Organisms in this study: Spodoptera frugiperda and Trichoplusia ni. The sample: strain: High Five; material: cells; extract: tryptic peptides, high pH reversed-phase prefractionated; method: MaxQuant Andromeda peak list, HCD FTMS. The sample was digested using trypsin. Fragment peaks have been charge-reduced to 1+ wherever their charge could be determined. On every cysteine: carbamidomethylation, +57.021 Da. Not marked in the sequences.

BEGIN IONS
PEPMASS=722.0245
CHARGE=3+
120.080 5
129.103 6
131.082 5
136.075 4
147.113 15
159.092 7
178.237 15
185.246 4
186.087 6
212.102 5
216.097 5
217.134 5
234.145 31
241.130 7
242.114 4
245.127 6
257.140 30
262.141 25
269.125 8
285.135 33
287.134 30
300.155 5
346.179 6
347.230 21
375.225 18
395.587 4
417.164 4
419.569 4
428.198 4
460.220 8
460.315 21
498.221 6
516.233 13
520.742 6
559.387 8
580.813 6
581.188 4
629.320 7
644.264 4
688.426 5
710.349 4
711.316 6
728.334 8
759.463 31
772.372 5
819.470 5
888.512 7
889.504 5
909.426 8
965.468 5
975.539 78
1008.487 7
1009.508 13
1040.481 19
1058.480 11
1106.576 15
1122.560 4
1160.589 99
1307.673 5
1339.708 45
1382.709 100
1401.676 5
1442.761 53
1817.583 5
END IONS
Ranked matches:
1. AGGTPFTNPNTMSEAEVIISK (confidence 0.99)
Formula: C93H150N24O33S | Mass error: -0.1 ppm | Intensity explained: 39% | Bond coverage: 12 of 20 | Observed mass: 2163.052 Da | Order taken from the database: A1-G3, P5-T11
Matched peaks: y1 = 147.113; y2 = 234.145; y3 = 347.230; y4 = 460.315; y5 = 559.387; y6 = 688.426; y7 = 759.463; y8 = 888.512; y9 = 975.539; y10 = 1106.576; b3 = 186.087; b4 = 287.134; b11 = 1058.480; y1-H2O = 129.103; y13-NH3 = 1401.676; y19-H2O(2+) = 1009.508; b4-H2O = 269.125; b8-H2O = 728.334; b11-H2O = 1040.481; internal GGT = 216.097; internal AEV = 300.155; internal TPF = 346.179; internal SEAE = 417.164; internal PFTN = 460.220; immonium F = 120.080